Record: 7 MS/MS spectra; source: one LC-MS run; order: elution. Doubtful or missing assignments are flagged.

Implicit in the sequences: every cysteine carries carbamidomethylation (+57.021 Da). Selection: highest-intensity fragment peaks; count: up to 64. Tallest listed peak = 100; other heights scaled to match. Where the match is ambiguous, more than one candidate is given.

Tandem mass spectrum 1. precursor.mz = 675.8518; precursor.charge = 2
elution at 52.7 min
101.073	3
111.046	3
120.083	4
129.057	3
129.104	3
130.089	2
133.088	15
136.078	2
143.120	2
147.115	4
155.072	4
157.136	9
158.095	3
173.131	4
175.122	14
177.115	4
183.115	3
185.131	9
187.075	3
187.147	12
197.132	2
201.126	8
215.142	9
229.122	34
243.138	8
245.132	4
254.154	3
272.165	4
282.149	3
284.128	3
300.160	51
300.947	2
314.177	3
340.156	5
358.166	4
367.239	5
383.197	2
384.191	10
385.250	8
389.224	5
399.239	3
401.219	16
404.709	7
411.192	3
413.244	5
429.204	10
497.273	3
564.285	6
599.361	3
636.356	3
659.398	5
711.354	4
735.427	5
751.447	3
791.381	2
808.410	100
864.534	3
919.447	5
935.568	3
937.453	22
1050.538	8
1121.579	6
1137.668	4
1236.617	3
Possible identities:
* LDALEPFYPER picked at isotope +1 (99%)
PTMs: none
Share of listed intensity explained: 75%
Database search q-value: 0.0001
Peaks accounted for:
101.073	3 ?
111.046	3 ?
120.083	4 immonium F
129.057	3 ?
129.104	3 ?
130.089	2 ?
133.088	15 ?
136.078	2 immonium Y
143.120	2 ?
147.115	4 ?
155.072	4 ?
157.136	9 internal AL-CO
158.095	3 y1-NH3
173.131	4 ?
175.122	14 y1
177.115	4 ?
183.115	3 ?
185.131	9 internal AL
187.075	3 internal DA
187.147	12 ?
197.132	2 ?
201.126	8 a2
215.142	9 internal LE-CO
229.122	34 b2
243.138	8 internal LE
245.132	4 internal PF
254.154	3 ?
272.165	4 a3
282.149	3 b3-H2O
284.128	3 ?
300.160	51 b3
300.947	2 ?
314.177	3 internal ALE
340.156	5 ?
358.166	4 ?
367.239	5 ?
383.197	2 ?
384.191	10 y3-NH3
385.250	8 a4
389.224	5 ?
399.239	3 ?
401.219	16 y3
404.709	7 y6²⁺
411.192	3 ?
413.244	5 b4
429.204	10 internal DALE
497.273	3 ?
564.285	6 y4
599.361	3 ?
636.356	3 ?
659.398	5 ?
711.354	4 y5
735.427	5 ?
751.447	3 ?
791.381	2 y6-NH3
808.410	100 y6
864.534	3 ?
919.447	5 y7-H2O
935.568	3 ?
937.453	22 y7
1050.538	8 y8
1121.579	6 y9
1137.668	4 ?
1236.617	3 y10

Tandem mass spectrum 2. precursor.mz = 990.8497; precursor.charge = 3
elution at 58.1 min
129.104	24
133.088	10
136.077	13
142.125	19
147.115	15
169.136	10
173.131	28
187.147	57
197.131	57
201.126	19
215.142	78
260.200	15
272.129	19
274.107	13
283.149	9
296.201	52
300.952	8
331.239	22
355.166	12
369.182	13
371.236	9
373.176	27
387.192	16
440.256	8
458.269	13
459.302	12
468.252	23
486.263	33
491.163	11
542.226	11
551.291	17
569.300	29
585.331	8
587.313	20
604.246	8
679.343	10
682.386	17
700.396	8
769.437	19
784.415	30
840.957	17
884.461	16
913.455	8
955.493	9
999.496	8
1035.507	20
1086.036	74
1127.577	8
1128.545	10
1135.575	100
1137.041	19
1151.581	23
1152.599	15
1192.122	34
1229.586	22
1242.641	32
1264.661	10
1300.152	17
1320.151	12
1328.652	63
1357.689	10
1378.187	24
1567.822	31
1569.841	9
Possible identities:
* LTVGDTIVTCNDLPIKTEDDFYQALK picked at isotope +1 (99%)
PTMs: only the fixed ones
Share of listed intensity explained: 84%
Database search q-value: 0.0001
Peaks accounted for:
129.104	24 y1-H2O
133.088	10 ?
136.077	13 immonium Y
142.125	19 ?
147.115	15 y1
169.136	10 ?
173.131	28 internal TV-CO
187.147	57 a2
197.131	57 b2-H2O
201.126	19 internal TV
215.142	78 b2
260.200	15 y2
272.129	19 internal VGD
274.107	13 internal GDT
283.149	9 ?
296.201	52 b3-H2O
300.952	8 ?
331.239	22 y3
355.166	12 ?
369.182	13 ?
371.236	9 b4
373.176	27 internal TVGD
387.192	16 internal GDTI
440.256	8 ?
458.269	13 a5
459.302	12 y4
468.252	23 b5-H2O
486.263	33 b5
491.163	11 internal TCND
542.226	11 ?
551.291	17 ?
569.300	29 b6-H2O
585.331	8 ?
587.313	20 b6
604.246	8 ?
679.343	10 y11²⁺
682.386	17 b7-H2O
700.396	8 b7
769.437	19 y6
784.415	30 y13²⁺
840.957	17 y14²⁺
884.461	16 y7
913.455	8 ?
955.493	9 y16²⁺
999.496	8 y8
1035.507	20 y17²⁺
1086.036	74 y18²⁺
1127.577	8 ?
1128.545	10 y9
1135.575	100 y19²⁺
1137.041	19 ?
1151.581	23 ?
1152.599	15 ?
1192.122	34 y20²⁺
1229.586	22 y10
1242.641	32 y21²⁺
1264.661	10 ?
1300.152	17 y22²⁺
1320.151	12 b23²⁺
1328.652	63 y23²⁺
1357.689	10 y11
1378.187	24 y24²⁺
1567.822	31 y13
1569.841	9 ?

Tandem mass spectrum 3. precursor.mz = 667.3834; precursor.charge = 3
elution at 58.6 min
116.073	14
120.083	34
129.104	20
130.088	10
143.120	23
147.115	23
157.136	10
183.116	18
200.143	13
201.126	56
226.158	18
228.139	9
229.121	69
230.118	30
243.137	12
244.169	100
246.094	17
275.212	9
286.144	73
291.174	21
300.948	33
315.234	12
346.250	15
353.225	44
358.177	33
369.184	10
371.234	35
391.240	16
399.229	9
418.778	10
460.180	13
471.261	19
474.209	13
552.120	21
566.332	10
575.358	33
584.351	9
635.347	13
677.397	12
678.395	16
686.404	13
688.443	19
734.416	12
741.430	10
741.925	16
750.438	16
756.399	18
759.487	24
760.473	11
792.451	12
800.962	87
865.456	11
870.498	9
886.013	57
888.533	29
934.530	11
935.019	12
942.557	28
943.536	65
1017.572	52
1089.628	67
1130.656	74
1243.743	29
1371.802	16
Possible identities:
* IDGITQQILEEALTQAKK picked at isotope +1 (99%)
PTMs: none
Share of listed intensity explained: 62%
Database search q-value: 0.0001
Peaks accounted for:
116.073	14 ?
120.083	34 ?
129.104	20 y1-H2O
130.088	10 y1-NH3
143.120	23 ?
147.115	23 y1
157.136	10 ?
183.116	18 ?
200.143	13 internal AK
201.126	56 a2
226.158	18 ?
228.139	9 ?
229.121	69 b2
230.118	30 internal TQ
243.137	12 internal LE
244.169	100 ?
246.094	17 ?
275.212	9 y2
286.144	73 b3
291.174	21 ?
300.948	33 ?
315.234	12 ?
346.250	15 y3
353.225	44 ?
358.177	33 internal TQQ
369.184	10 ?
371.234	35 a4
391.240	16 ?
399.229	9 b4
418.778	10 ?
460.180	13 ?
471.261	19 internal ITQQ
474.209	13 ?
552.120	21 ?
566.332	10 ?
575.358	33 y5
584.351	9 ?
635.347	13 ?
677.397	12 y12-H2O²⁺
678.395	16 ?
686.404	13 y12²⁺
688.443	19 y6
734.416	12 ?
741.430	10 y13-H2O²⁺
741.925	16 y13-NH3²⁺
750.438	16 y13²⁺
756.399	18 b7
759.487	24 y7
760.473	11 ?
792.451	12 y14-NH3²⁺
800.962	87 y14²⁺
865.456	11 ?
870.498	9 ?
886.013	57 y16²⁺
888.533	29 y8
934.530	11 y17-H2O²⁺
935.019	12 y17-NH3²⁺
942.557	28 ?
943.536	65 y17²⁺
1017.572	52 y9
1089.628	67 ?
1130.656	74 y10
1243.743	29 y11
1371.802	16 y12

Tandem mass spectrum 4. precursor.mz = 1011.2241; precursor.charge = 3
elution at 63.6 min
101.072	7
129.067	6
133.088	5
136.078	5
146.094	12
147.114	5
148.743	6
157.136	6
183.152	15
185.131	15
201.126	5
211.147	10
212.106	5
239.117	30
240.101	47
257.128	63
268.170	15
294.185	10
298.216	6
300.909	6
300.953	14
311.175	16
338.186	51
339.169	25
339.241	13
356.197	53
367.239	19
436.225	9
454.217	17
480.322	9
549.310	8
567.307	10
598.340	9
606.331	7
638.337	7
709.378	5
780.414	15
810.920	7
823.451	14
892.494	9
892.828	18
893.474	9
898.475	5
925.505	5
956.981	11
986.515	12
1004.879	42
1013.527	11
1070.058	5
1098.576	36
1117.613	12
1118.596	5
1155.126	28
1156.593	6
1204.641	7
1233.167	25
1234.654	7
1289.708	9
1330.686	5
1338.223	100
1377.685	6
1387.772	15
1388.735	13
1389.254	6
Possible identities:
* QQVPLGVIGIIYESRPNVTADAAALCFK picked at isotope +1 (99%)
PTMs: only the fixed ones
Share of listed intensity explained: 83%
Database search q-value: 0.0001
Peaks accounted for:
101.072	7 a1
129.067	6 ?
133.088	5 ?
136.078	5 immonium Y
146.094	12 ?
147.114	5 y1
148.743	6 ?
157.136	6 internal AL-CO
183.152	15 internal PL-CO
185.131	15 internal AL
201.126	5 internal VT
211.147	10 internal PL
212.106	5 internal PN
239.117	30 b2-H2O
240.101	47 b2-NH3
257.128	63 b2
268.170	15 internal PLG
294.185	10 y2
298.216	6 ?
300.909	6 ?
300.953	14 ?
311.175	16 internal PNV
338.186	51 b3-H2O
339.169	25 b3-NH3
339.241	13 ?
356.197	53 b3
367.239	19 internal VPLG
436.225	9 b4-NH3
454.217	17 y3
480.322	9 internal PLGVI
549.310	8 b5-NH3
567.307	10 y4
598.340	9 ?
606.331	7 b6-NH3
638.337	7 y5
709.378	5 y6
780.414	15 y7
810.920	7 y15²⁺
823.451	14 ?
892.494	9 y25³⁺
892.828	18 y25³⁺ isotope
893.474	9 ?
898.475	5 ?
925.505	5 ?
956.981	11 y17²⁺
986.515	12 ?
1004.879	42 precursor-H2O³⁺
1013.527	11 y18²⁺
1070.058	5 y19²⁺
1098.576	36 y20²⁺
1117.613	12 b21-NH3²⁺
1118.596	5 ?
1155.126	28 y21²⁺
1156.593	6 ?
1204.641	7 y22²⁺
1233.167	25 y23²⁺
1234.654	7 ?
1289.708	9 y24²⁺
1330.686	5 ?
1338.223	100 y25²⁺
1377.685	6 y13
1387.772	15 y26²⁺
1388.735	13 ?
1389.254	6 ?

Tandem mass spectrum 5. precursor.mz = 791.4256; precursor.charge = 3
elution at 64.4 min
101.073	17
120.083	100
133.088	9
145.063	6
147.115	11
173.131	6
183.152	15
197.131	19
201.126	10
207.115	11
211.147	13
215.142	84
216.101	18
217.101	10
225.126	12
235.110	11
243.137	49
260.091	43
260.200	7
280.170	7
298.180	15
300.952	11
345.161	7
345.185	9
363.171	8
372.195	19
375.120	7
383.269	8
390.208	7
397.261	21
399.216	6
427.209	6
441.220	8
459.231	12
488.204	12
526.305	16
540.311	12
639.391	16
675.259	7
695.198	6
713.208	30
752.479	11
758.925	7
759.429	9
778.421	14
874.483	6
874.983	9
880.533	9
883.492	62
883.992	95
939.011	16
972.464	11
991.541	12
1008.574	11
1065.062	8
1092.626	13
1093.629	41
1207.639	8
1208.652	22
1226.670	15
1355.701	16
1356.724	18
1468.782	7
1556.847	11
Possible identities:
* ELFSQ(deam)PLSIEMSQQILEHLK picked at isotope +1 (85%)
PTMs: deamidation on Q5
Share of listed intensity explained: 69%
Peaks accounted for:
101.073	17 immonium Q
120.083	100 immonium F
133.088	9 ?
145.063	6 ?
147.115	11 y1
173.131	6 internal LS-CO
183.152	15 internal PL-CO
197.131	19 ?
201.126	10 internal LS
207.115	11 internal FS-CO
211.147	13 internal PL
215.142	84 a2
216.101	18 internal SQ
217.101	10 internal FS-H2O
225.126	12 b2-H2O
235.110	11 internal FS
243.137	49 b2
260.091	43 ?
260.200	7 y2
280.170	7 internal PLS-H2O
298.180	15 internal PLS
300.952	11 ?
345.161	7 ?
345.185	9 ?
363.171	8 ?
372.195	19 b3-H2O
375.120	7 ?
383.269	8 ?
390.208	7 b3
397.261	21 y3
399.216	6 ?
427.209	6 ?
441.220	8 ?
459.231	12 b4-H2O
488.204	12 ?
526.305	16 y4
540.311	12 internal PLSIE
639.391	16 y5
675.259	7 ?
695.198	6 ?
713.208	30 ?
752.479	11 y6
758.925	7 ?
759.429	9 ?
778.421	14 y13²⁺
874.483	6 y15-H2O²⁺
874.983	9 y15-NH3²⁺
880.533	9 y7
883.492	62 y15²⁺
883.992	95 y15²⁺ isotope
939.011	16 y16-H2O²⁺
972.464	11 ?
991.541	12 ?
1008.574	11 ?
1065.062	8 y18²⁺
1092.626	13 ?
1093.629	41 ?
1207.639	8 ?
1208.652	22 y10-H2O
1226.670	15 y10
1355.701	16 y11
1356.724	18 ?
1468.782	7 ?
1556.847	11 ?

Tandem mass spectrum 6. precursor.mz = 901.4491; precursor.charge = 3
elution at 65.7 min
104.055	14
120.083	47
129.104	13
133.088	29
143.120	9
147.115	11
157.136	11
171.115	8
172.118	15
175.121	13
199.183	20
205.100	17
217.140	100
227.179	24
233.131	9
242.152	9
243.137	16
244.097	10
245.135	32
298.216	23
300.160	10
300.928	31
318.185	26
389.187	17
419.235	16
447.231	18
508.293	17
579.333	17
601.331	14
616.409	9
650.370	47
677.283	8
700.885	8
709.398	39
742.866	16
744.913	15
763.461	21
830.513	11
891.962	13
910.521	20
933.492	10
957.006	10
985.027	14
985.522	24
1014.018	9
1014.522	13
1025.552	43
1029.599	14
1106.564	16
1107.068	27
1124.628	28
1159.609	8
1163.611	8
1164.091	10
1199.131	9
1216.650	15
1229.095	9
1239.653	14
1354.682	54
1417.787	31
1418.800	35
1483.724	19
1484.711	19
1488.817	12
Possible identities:
* MIEN(deam)WDEFFAPYQQAVDELKVK picked at isotope +1 (65%)
* MIENWDEFFAPYQQAVDELKVK picked at isotope +2 (25%)
Peaks accounted for, assuming the first:
104.055	14 immonium M
120.083	47 immonium F
129.104	13 y1-H2O
133.088	29 ?
143.120	9 ?
147.115	11 y1
157.136	11 ?
171.115	8 ?
172.118	15 ?
175.121	13 ?
199.183	20 ?
205.100	17 ?
217.140	100 a2
227.179	24 ?
233.131	9 ?
242.152	9 ?
243.137	16 ?
244.097	10 ?
245.135	32 b2
298.216	23 ?
300.160	10 ?
300.928	31 ?
318.185	26 ?
389.187	17 internal PYQ
419.235	16 ?
447.231	18 ?
508.293	17 ?
579.333	17 y10²⁺
601.331	14 ?
616.409	9 y5
650.370	47 ?
677.283	8 ?
700.885	8 y12-NH3²⁺
709.398	39 y12²⁺
742.866	16 ?
744.913	15 y13²⁺
763.461	21 ?
830.513	11 y7
891.962	13 ?
910.521	20 ?
933.492	10 ?
957.006	10 ?
985.027	14 ?
985.522	24 ?
1014.018	9 y17²⁺
1014.522	13 y17²⁺ isotope
1025.552	43 ?
1029.599	14 y9
1106.564	16 ?
1107.068	27 y18²⁺
1124.628	28 ?
1159.609	8 ?
1163.611	8 ?
1164.091	10 ?
1199.131	9 ?
1216.650	15 ?
1229.095	9 y20²⁺
1239.653	14 ?
1354.682	54 ?
1417.787	31 y12
1418.800	35 y12 isotope
1483.724	19 ?
1484.711	19 ?
1488.817	12 y13

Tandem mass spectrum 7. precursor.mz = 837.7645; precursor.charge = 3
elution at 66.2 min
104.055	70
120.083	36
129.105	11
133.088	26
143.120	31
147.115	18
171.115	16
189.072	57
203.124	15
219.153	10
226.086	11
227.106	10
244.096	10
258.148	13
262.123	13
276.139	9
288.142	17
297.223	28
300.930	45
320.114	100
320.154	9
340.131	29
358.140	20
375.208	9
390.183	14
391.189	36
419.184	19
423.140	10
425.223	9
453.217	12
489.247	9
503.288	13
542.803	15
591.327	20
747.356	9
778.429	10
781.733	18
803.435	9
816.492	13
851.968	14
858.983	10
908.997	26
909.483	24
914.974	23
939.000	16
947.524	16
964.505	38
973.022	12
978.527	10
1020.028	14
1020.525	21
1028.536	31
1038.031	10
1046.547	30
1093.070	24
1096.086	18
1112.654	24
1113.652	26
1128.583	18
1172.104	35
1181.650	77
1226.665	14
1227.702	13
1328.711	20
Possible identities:
* MGMVFQNFNLFPHMTVLENLK picked at isotope +1 (99%)
PTMs: none
Share of listed intensity explained: 55%
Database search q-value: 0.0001
Peaks accounted for:
104.055	70 immonium M
120.083	36 immonium F
129.105	11 y1-H2O
133.088	26 ?
143.120	31 ?
147.115	18 y1
171.115	16 ?
189.072	57 b2
203.124	15 ?
219.153	10 ?
226.086	11 internal EN-H2O
227.106	10 ?
244.096	10 internal EN
258.148	13 ?
262.123	13 internal NF
276.139	9 internal FQ
288.142	17 internal GMV
297.223	28 ?
300.930	45 ?
320.114	100 b3
320.154	9 ?
340.131	29 ?
358.140	20 ?
375.208	9 internal VFQ
390.183	14 internal FQN
391.189	36 a4
419.184	19 b4
423.140	10 ?
425.223	9 ?
453.217	12 ?
489.247	9 ?
503.288	13 y4
542.803	15 y9²⁺
591.327	20 y10²⁺
747.356	9 ?
778.429	10 y13²⁺
781.733	18 ?
803.435	9 ?
816.492	13 y7
851.968	14 y14²⁺
858.983	10 ?
908.997	26 y15²⁺
909.483	24 ?
914.974	23 ?
939.000	16 ?
947.524	16 y8
964.505	38 y16-NH3²⁺
973.022	12 y16²⁺
978.527	10 ?
1020.028	14 ?
1020.525	21 ?
1028.536	31 ?
1038.031	10 y17-NH3²⁺
1046.547	30 y17²⁺
1093.070	24 ?
1096.086	18 y18²⁺
1112.654	24 ?
1113.652	26 ?
1128.583	18 ?
1172.104	35 ?
1181.650	77 y10
1226.665	14 ?
1227.702	13 ?
1328.711	20 y11

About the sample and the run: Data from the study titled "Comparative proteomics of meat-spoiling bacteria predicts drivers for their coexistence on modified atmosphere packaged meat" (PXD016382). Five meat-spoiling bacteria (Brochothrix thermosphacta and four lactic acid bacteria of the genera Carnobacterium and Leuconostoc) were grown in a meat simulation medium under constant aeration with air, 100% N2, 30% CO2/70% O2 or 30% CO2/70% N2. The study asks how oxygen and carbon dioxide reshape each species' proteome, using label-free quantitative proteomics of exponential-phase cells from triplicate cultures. Recorded for this sample: material: bacterial cells; medium: meat simulation medium; time: exponential growth phase. The proteins were cleaved with trypsin. Data were collected with HCD fragmentation on Q Exactive HF-X.